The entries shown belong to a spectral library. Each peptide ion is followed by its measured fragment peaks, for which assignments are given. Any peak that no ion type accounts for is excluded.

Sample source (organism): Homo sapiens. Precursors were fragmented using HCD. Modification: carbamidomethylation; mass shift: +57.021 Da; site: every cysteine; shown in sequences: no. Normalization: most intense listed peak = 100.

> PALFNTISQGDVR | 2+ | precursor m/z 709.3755
m=141.102 i=31 (a2+)
m=169.097 i=100 (b2+)
m=175.119 i=60 (y1+)
m=274.186 i=88 (y2+)
m=282.181 i=56 (b3+)
m=389.214 i=17 (y3+)
m=401.254 i=22 (a4+)
m=429.249 i=16 (b4+)
m=446.236 i=6 (y4+)
m=526.265 i=7 (b5-NH3+)
m=574.293 i=7 (y5+)
m=626.328 i=17 (b6-H2O+)
m=661.326 i=72 (y6+)
m=757.416 i=17 (b7+)
m=774.411 i=48 (y7+)
m=875.456 i=47 (y8+)
m=989.499 i=97 (y9+)
m=1136.567 i=74 (y10+)
m=1249.657 i=41 (y11+)
Certainty: 99%